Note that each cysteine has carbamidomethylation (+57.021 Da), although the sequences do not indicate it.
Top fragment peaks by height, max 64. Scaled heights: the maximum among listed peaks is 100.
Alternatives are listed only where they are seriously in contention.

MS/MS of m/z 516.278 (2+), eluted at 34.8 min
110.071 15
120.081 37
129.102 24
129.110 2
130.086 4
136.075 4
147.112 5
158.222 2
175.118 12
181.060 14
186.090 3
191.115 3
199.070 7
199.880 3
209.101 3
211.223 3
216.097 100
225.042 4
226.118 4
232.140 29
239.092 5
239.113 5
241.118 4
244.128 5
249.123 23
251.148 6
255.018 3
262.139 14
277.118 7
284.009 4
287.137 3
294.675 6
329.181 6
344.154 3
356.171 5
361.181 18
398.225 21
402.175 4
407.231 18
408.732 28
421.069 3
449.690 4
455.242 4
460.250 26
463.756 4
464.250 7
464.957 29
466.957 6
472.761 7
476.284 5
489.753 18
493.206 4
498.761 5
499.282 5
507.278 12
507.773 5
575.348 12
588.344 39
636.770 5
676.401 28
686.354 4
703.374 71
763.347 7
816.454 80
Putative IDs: {"SQLDKVEGR": "99%"}
Modifications: none
Molecular formula: C42H74N14O16
Calculated monoisotopic mass: 1030.5407 Da
Source protein: Acyl-coenzyme A thioesterase THEM4 (THEM4, Q5T1C6)
Location: 198-206
Measured neutral mass: 1030.541 Da
Residues the ladder does not order: none
Interpreted peaks:
  175.118 y1
  199.070 b2-NH3
  216.097 b2
  232.140 y2
  244.128 int. DK
  294.675 y5(2+)
  329.181 b3
  344.154 y3-NH3
  361.181 y3
  408.732 y7(2+)
  460.250 y4
  463.756 y8-H2O(2+)
  464.250 y8-NH3(2+)
  472.761 y8(2+)
  588.344 y5
  703.374 y6
  816.454 y7

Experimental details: In terms of species, the sample is from Homo sapiens. The technique used to fragment the peptides was HCD.